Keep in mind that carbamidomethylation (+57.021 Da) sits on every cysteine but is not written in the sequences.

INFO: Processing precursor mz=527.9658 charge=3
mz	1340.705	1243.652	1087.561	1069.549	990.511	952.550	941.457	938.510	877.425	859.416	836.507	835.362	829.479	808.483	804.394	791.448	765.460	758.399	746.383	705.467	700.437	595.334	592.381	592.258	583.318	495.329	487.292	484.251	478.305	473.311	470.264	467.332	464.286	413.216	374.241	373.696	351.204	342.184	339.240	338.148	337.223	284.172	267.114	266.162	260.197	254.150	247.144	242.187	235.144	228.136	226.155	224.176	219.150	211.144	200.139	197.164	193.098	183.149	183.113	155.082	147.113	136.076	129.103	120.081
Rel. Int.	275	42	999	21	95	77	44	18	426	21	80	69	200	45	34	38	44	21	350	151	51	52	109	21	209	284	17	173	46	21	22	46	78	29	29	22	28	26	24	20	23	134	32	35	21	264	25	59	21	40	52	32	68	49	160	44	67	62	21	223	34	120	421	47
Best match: KIPGVPIMYVAEHK (confidence 0.99)
Elemental formula: C74H120N18O18S | Calculated mass: 1580.8749 Da | Precursor error: +0.4 ppm | Intensity explained: 78% | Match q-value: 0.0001 | Observed mass: 1580.876 Da | Order not shown by the fragments: K1-I2, G4-V5
Identified fragments:
ion	m/z
y1 +K	147.11
y2 +H	284.17
y3 +E	413.22
y4 +A	484.25
y5 +V	583.32
y6 +Y	746.38
y6++	373.70
y7 +M	877.43
y8 +I	990.51
y9 +P	1087.56
y11 +GV	1243.65
y12 +P	1340.71
b2 +KI	242.19
b3 +P	339.24
b5 +GV	495.33
b6 +P	592.38
b7 +I	705.47
b8 +M	836.51
y1-H2O	129.10
y2-H2O	266.16
y7-H2O	859.42
y9-H2O	1069.55
b2-H2O	224.18
b5-NH3	478.31
a5	467.33
prec++	791.45
int(PG)	155.08
int(IP-CO)	183.15
int(IP)	211.14
int(PGV)	254.15
int(AEH)	338.15
int(PIM)	342.18
int(PGVP)	351.20
int(PGVPI)	464.29
imm Y	136.08

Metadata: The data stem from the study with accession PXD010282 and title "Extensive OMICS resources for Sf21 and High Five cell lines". Species listed for the study: Spodoptera frugiperda and Trichoplusia ni. Experimental condition: strain: High Five; material: cells; extract: tryptic peptides, high pH reversed-phase prefractionated; method: MaxQuant Andromeda peak list, HCD FTMS. Proteins were subjected to digestion with trypsin. Processing: isotope clusters collapsed and converted to charge 1; other peaks left as measured.